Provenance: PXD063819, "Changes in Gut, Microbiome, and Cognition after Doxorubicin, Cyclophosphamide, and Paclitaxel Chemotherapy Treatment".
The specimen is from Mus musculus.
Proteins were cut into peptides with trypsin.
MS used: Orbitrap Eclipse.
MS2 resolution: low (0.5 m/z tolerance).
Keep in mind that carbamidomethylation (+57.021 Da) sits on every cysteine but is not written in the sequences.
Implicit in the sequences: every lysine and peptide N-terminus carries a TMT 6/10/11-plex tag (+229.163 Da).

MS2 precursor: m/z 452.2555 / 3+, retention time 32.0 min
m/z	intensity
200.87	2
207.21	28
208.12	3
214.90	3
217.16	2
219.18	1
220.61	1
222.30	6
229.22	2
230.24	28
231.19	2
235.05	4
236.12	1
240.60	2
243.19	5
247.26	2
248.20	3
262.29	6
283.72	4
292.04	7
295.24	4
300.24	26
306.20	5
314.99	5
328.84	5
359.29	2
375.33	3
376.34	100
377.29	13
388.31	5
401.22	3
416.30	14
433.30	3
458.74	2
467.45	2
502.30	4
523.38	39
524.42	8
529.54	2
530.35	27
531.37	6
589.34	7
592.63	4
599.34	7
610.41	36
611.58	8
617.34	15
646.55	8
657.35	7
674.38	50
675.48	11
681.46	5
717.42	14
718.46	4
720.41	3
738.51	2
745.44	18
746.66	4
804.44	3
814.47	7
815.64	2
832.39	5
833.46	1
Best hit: WNSGASFK
How sure: secure
PTMs: only the fixed ones
Precursor error: -0.0 ppm
Explained intensity: 66%
Backbone bonds with an ion: 7 of 7
Neutral mass: 1353.745 Da
Residues whose order the peaks leave open: none
Fragment assignments:
200.87	2	n/a
207.21	28	n/a
208.12	3	n/a
214.90	3	n/a
217.16	2	n/a
219.18	1	n/a
220.61	1	n/a
222.30	6	n/a
229.22	2	n/a
230.24	28	n/a
231.19	2	n/a
235.05	4	n/a
236.12	1	n/a
240.60	2	n/a
243.19	5	n/a
247.26	2	n/a
248.20	3	n/a
262.29	6	n/a
283.72	4	n/a
292.04	7	n/a
295.24	4	n/a
300.24	26	n/a
306.20	5	n/a
314.99	5	n/a
328.84	5	n/a
359.29	2	y1-NH3
375.33	3	n/a
376.34	100	y1
377.29	13	y1 iso1
388.31	5	a1
401.22	3	n/a
416.30	14	b1
433.30	3	n/a
458.74	2	n/a
467.45	2	n/a
502.30	4	a2
523.38	39	y2
524.42	8	y2 iso1
529.54	2	n/a
530.35	27	b2
531.37	6	b2 iso1
589.34	7	a3
592.63	4	n/a
599.34	7	b3-H2O
610.41	36	y3
611.58	8	y3 iso1
617.34	15	b3
646.55	8	n/a
657.35	7	n/a
674.38	50	b4
675.48	11	b4 iso1
681.46	5	y4
717.42	14	a5
718.46	4	n/a
720.41	3	n/a
738.51	2	y5
745.44	18	b5
746.66	4	n/a
804.44	3	n/a
814.47	7	b6-H2O
815.64	2	b6-H2O iso1
832.39	5	b6
833.46	1	b6 iso1